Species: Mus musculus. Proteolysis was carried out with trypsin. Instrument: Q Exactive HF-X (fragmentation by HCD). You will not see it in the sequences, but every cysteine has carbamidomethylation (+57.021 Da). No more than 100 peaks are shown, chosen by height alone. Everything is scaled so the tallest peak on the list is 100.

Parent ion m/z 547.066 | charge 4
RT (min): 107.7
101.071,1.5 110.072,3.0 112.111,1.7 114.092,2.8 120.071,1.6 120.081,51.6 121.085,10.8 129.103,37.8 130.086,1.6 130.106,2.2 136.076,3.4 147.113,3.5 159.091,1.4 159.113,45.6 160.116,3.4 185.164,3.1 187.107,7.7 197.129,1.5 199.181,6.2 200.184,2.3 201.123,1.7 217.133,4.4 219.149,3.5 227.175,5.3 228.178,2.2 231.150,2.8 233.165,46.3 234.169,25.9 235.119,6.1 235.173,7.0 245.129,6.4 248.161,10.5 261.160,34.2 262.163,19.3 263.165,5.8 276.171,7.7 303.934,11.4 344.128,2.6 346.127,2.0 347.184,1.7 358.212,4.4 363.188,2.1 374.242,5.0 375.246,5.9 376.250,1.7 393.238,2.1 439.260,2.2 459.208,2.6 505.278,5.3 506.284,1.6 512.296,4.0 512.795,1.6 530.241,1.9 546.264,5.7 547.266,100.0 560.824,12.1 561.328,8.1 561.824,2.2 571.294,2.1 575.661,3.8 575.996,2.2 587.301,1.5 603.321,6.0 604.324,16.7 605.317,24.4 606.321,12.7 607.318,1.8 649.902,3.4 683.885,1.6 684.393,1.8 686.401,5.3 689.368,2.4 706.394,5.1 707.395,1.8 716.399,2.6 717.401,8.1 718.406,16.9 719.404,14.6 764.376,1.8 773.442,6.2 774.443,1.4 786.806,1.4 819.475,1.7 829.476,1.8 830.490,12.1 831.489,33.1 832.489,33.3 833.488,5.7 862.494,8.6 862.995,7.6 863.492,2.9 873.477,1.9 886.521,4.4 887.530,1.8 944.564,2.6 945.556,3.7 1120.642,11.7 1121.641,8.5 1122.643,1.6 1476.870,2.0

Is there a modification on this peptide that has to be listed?
No, nothing to report.

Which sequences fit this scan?
SVFKPFIFVPHISPLLDTK (99%)

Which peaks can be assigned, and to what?
110.072 -> imm H, 120.081 -> imm F, 121.085 -> imm F M+1, 129.103 -> y(1)-H2O+, 130.086 -> y(1)-NH3+, 130.106 -> y(1)-H2O+ M+1, 147.113 -> y(1)+, 159.113 -> a(2)+, 160.116 -> a(2)+ M+1, 187.107 -> b(2)+, 248.161 -> y(2)+, 358.212 -> PFI internal, 363.188 -> y(3)+, 505.278 -> PFIF internal, 506.284 -> PFIF internal M+1, 512.296 -> y(9)++, 512.795 -> y(9)++ M+1, 560.824 -> y(10)++, 561.328 -> y(10)++ M+1, 683.885 -> y(12)++, 684.393 -> y(12)++ M+1, 686.401 -> y(6)+, 689.368 -> b(6)-NH3+, 706.394 -> b(6)+, 707.395 -> b(6)+ M+1, 773.442 -> y(7)+, 774.443 -> y(7)+ M+1, 819.475 -> b(7)+, 862.494 -> y(15)++, 862.995 -> y(15)++ M+1, 863.492 -> y(15)++ M+2, 886.521 -> y(8)+, 887.530 -> y(8)+ M+1, 1120.642 -> y(10)+, 1121.641 -> y(10)+ M+1, 1122.643 -> y(10)+ M+2

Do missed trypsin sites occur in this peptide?
None.

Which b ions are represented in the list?
b2, b6 and b7.

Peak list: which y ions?
y1, y2, y3, y6, y7, y8, y9, y10, y12 and y15.

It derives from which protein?
Secernin-3 (Scrn3, Q3TMH2), residues 305 to 323.